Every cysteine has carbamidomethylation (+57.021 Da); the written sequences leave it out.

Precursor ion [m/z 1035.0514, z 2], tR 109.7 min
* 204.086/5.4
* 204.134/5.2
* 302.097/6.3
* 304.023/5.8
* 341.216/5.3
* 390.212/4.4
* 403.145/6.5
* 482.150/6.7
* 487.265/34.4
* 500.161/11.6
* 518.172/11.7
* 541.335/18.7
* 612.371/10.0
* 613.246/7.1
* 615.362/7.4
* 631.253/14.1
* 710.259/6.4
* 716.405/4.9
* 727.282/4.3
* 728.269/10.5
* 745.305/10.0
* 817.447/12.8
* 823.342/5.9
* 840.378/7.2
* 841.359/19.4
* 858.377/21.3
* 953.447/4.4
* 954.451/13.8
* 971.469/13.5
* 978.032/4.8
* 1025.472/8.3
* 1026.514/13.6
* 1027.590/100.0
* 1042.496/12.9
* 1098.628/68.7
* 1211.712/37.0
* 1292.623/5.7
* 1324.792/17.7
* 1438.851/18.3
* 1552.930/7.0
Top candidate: N[+0.9840]GETDLNLLAPITTKPWGK
Certainty: highly likely, 95%
Chemical formula: C93H149N23O30
Intensity explained: 86%
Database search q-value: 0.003
Protein: Adenylyl-sulfate reductase subunit beta (aprB, A0A9E4N5I5)
Explained peaks: y9 (1027.590), y10 (1098.628), y11 (1211.712), y4 (487.265), b8 (858.377), b8-NH3 (841.359), int(PITTK) (541.335), y13 (1438.851), y12 (1324.792), b6 (631.253), b9 (971.469), b10 (1042.496), y7 (817.447), b5 (518.172), b5-H2O (500.161), b7-NH3 (728.269), b7 (745.305), b10-NH3 (1025.472), y5 (615.362), b8-H2O (840.378), b6-H2O (613.246), b4 (403.145), b3 (302.097), int(LNL) (341.216), y2 (204.134), y6 (716.405), b9-H2O (953.447), y3 (390.212), b7-H2O (727.282)

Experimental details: Metaproteomic study of gill tissue from the lucinid clam Loripes orbiculatus collected in intertidal seagrass meadows at two sites, characterising the sulfur-oxidizing symbiont and a novel intracellular Shewanella symbiont. Twenty specimens (10 per site) were analysed. Peptides were produced with trypsin as the protease. Recorded with HCD fragmentation (instrument: Q Exactive HF).